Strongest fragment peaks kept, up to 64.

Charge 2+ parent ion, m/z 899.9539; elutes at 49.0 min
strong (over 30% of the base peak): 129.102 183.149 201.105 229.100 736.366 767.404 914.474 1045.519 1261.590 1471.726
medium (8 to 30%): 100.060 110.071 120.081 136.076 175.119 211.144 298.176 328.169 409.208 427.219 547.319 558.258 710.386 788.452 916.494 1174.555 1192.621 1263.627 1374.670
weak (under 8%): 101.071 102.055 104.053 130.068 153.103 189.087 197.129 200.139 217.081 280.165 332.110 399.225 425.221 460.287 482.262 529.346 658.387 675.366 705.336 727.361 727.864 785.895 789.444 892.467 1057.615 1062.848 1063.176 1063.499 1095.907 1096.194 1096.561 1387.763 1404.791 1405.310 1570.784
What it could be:
1. (+26)-AMVPLSEMFGYSTAIR - 80%
Fragment ions: {"b2": 229.100, "y13": 1471.726, "a2": 201.105, "int(PL-CO)": 183.149, "y11": 1261.590, "y8": 914.474, "y9": 1045.519, "y7": 767.404, "y13²⁺": 736.366, "int(PL)": 211.144, "b3": 328.169, "y1": 175.119, "int(PLSE)": 427.219, "y10": 1174.555, "int(PLS)": 298.176, "y12": 1374.670, "imm F": 120.081, "y5": 547.319, "y6": 710.386, "int(PLSEM)": 558.258, "imm Y": 136.076, "int(PLS-H2O)": 280.165, "int(SE)": 217.081, "y13-H2O²⁺+i": 727.864, "y13-H2O²⁺": 727.361, "y14²⁺": 785.895, "y14": 1570.784, "int(VP)": 197.129, "b4": 425.221, "imm E": 102.055, "imm M": 104.053, "y4": 460.287, "int(ST)": 189.087}

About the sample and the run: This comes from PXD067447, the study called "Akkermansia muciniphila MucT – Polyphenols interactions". Species: Akkermansia muciniphila ATCC BAA-835. Sample conditions: strain: MucT (ATCC BAA-835); material: cells; medium: basal medium; treatment: vehicle control; time: 21 h. The proteins had been digested by trypsin. Instrument: Orbitrap Exploris 480, HCD.